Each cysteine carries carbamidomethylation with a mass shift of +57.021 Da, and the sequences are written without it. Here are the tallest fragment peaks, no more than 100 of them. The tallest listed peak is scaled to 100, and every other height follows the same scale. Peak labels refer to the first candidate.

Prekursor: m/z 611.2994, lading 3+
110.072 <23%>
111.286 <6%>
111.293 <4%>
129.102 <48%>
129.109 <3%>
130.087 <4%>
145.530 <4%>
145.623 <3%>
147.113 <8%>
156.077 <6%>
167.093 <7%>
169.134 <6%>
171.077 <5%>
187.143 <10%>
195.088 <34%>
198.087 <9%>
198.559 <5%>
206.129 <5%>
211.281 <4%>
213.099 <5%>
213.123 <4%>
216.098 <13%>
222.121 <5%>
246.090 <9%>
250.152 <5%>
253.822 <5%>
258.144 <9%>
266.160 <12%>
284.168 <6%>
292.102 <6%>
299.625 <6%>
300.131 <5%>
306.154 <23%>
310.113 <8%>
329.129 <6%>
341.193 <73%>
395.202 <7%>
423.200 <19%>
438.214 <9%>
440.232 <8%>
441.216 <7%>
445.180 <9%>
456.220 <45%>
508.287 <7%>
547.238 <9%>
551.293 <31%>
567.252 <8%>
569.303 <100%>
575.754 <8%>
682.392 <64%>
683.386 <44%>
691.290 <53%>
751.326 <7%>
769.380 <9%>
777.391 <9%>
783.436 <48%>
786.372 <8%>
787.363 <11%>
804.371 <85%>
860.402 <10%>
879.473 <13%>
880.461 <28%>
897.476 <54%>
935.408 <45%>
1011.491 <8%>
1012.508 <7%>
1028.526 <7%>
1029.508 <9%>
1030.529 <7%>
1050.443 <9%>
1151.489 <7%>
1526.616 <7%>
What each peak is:
| m/z | ion |
|---|---|
| 147.11 | y1 |
| 284.17 | y2 |
| 341.19 | y3 |
| 456.22 | y4 |
| 569.30 | y5 |
| 682.39 | y6 |
| 783.44 | y7 |
| 897.48 | y8 |
| 1028.53 | y9 |
| 258.14 | b2 |
| 547.24 | b5 |
| 691.29 | b7 |
| 804.37 | b8 |
| 935.41 | b9 |
| 575.75 | b11^2 |
| 129.10 | y1-H2O |
| 130.09 | y1-NH3 |
| 266.16 | y2-H2O |
| 879.47 | y8-H2O |
| 880.46 | y8-NH3 |
| 440.23 | y8-H2O^2 |
| 1011.49 | y9-NH3 |
| 786.37 | b8-H2O |
| 167.09 | GH-CO internal |
| 195.09 | GH internal |
| 198.09 | NT-H2O internal |
| 216.10 | NT internal |
| 246.09 | MN internal |
| 310.11 | N(deam)GH internal |
| 423.20 | LN(deam)GH internal |
| 110.07 | imm(H) |
Proposed sequence: KEDSSSGLMNTLLN(deam)GHK (confidence 0.99)
Calculated monoisotopic mass: 1830.8782 Da
Backbone bonds with an ion: 12 of 16
Protein match: SWI/SNF-related matrix-associated actin-dependent regulator of chromatin subfamily E member 1-related (HMG20B, Q9P0W2)
Residues: 157-173
Taxon: Homo sapiens
Measured neutral mass: 1830.876 Da

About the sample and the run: Sampled organism(s): Homo sapiens. The protease used was trypsin. Fragmentation method: HCD.